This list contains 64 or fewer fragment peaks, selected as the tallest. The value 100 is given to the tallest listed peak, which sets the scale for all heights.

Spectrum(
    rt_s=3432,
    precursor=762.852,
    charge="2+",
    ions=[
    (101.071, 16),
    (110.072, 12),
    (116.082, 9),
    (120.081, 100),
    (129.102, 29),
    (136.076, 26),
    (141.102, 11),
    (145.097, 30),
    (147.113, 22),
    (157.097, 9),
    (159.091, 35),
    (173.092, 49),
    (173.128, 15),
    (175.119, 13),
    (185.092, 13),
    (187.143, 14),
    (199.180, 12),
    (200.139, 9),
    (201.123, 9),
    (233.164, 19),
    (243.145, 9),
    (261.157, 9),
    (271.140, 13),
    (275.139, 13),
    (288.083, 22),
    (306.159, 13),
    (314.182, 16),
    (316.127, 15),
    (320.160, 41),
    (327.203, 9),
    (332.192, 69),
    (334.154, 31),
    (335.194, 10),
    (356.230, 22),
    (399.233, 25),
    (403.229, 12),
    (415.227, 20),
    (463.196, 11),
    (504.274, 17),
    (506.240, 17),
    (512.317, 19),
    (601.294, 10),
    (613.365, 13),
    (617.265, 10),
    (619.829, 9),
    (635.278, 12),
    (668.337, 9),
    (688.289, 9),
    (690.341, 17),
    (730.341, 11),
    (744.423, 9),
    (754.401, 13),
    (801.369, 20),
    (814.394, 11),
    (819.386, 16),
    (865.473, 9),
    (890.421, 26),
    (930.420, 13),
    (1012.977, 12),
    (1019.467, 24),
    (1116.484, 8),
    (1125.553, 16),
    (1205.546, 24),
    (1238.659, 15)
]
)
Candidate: TAFWEAEGETAK[GG]A [0.99]
PTMs: a diglycine remnant of ubiquitin on K12
Molecular formula: C67H97N17O24
Calculated monoisotopic mass: 1523.6892 Da
Observed mass: 1523.689 Da
Order not shown by the fragments: T1-A2, G8-E9, K12-A13
Assignments: immonium F (120.081) | a2 (145.097) | immonium W (159.091) | b2 (173.092) | int(FW-28) (306.159) | y2-18 (314.182) | int(WE) (316.127) | b3 (320.160) | y2 (332.192) | int(FW) (334.154) | y3 (403.229) | int(TAK[GG]) (415.227) | int(FWE) (463.196) | y4 (504.274) | b4 (506.240) | b5-18 (617.265) | b5 (635.278) | y6 (690.341) | y7-18 (801.369) | y7 (819.386) | y8 (890.421) | y9 (1019.467) | y10 (1205.546)

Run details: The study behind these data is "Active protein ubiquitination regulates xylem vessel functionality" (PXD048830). Species sampled: Arabidopsis thaliana. Recorded for this sample: material: seedling; treatment: dexamethasone (DEX); dose: 10 uM; time: 6 h; medium: Murashige and Skoog medium; extract: ubiquitin remnant (K-ε-GG) peptide immunoprecipitation. Proteolytic enzyme: trypsin. Measured on Q Exactive Plus (HCD).